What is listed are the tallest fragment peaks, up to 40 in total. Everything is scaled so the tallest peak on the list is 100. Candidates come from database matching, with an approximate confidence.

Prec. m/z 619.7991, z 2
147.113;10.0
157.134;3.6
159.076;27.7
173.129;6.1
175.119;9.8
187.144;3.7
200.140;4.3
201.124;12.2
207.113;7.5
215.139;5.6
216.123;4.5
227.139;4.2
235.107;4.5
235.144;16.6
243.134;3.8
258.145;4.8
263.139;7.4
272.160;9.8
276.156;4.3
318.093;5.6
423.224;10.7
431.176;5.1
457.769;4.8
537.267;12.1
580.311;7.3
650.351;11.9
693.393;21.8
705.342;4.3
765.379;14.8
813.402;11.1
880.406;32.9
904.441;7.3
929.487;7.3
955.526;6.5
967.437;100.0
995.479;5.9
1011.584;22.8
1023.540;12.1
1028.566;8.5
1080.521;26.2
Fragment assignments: 147.113 -> y(1), 159.076 -> b(2), 173.129 -> internal LS-28, 201.124 -> internal LS, 258.145 -> y(2)-18, 272.160 -> b(3), 276.156 -> y(2), 318.093 -> internal SDD, 423.224 -> y(3), 431.176 -> internal LSDD, 537.267 -> y(4), 650.351 -> y(5), 765.379 -> y(6), 880.406 -> y(7), 967.437 -> y(8), 1080.521 -> y(9)
Ranking:
1. SALSDDINFEK	near certain, 99%
PTMs: none; Formula: C53H83N13O21; Calculated mass: 1237.5826 Da; Precursor error: +0.8 ppm; Share of listed intensity explained: 60%; Backbone bonds with an ion: 9 of 10; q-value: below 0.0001; Protein: Serum response factor-binding protein 1 (Srfbp1, Q9CZ91); Residues: 86-96; Species: Mus musculus; Observed mass: 1237.584 Da; Order not fixed by the main ion series: S1-A2

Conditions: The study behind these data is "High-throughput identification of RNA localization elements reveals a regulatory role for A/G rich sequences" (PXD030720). Species of origin: Mus musculus. Desthiobiotinylated in vitro transcribed RNA probes on streptavidin beads incubated with differentiated CAD or N2a cell lysate; eluates TCA-precipitated, microwave-assisted trypsin digestion; nanoAcquity UPLC with Q Exactive, HCD; MaxQuant label-free. Sample conditions: material: RNA pull-down eluate from differentiated neuronal cell lysate; extract: desthiobiotinylated RNA affinity purification. The proteins were cleaved with trypsin. Measured on Q Exactive HF. Fragments with a clear isotope pattern were recalculated as singly charged ions.